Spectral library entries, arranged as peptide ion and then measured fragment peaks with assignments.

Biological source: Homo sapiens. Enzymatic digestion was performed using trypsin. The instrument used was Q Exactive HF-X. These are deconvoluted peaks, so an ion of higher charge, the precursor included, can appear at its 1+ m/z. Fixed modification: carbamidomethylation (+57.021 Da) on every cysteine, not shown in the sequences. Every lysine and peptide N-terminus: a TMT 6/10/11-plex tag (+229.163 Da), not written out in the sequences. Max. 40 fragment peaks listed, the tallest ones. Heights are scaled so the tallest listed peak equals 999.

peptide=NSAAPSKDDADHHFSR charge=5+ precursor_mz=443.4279
104.053 <97>
110.072 <999> Imm-H
120.081 <76> Imm-F
158.093 <86> y1-NH3+
175.120 <297> y1+
215.109 <89>
230.171 <583> intact tag
245.125 <101> y2-NH3+
262.152 <145> y2+
273.146 <93>
333.189 <223>
344.214 <155> b1+
376.277 <81>
403.252 <153> a2+
404.227 <311>
408.226 <103>
409.220 <264> y3+
413.236 <120> b2-H2O+
429.801 <218>
431.247 <621> b2+
474.289 <141> a3+
475.264 <253>
502.284 <492> b3+
517.291 <105>
545.285 <76>
546.278 <337> y4+
546.282 <192>
573.322 <133> b4+
633.334 <276>
657.379 <84> int. PSKD
683.339 <339> y5+
745.348 <75>
781.510 <117>
958.471 <116>
966.637 <97>
1035.591 <83>
1044.577 <124>
1327.852 <360>
1543.752 <101> y11+
1640.802 <203> y12+
Confidence: 99%

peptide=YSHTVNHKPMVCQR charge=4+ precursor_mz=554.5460
110.071 <391> Imm-H
112.087 <48> Imm-R-NH3
158.093 <64> y1-NH3+
173.150 <77>
175.119 <202> y1+
214.614 <89>
214.623 <70>
229.101 <69>
230.171 <999> intact tag
340.199 <54>
376.276 <66>
386.261 <66>
393.235 <60> b1+
429.285 <47>
480.266 <253> b2+
589.331 <352> a3+
604.316 <140>
617.326 <258> b3+
672.368 <208>
674.347 <115>
700.363 <216> b4-H2O+
718.373 <257> b4+
753.952 <57>
771.436 <112>
790.371 <525> y6+
952.603 <68>
1044.645 <47>
1147.628 <150> y7+
1398.729 <124> y9+
1613.977 <115>
1662.009 <203>
1861.067 <49>
1902.167 <66>
2015.162 <98>
2058.290 <324>
2060.162 <430>
2061.311 <442>
2173.299 <114>
2216.284 <480>
2216.425 <773>
Confidence: 99%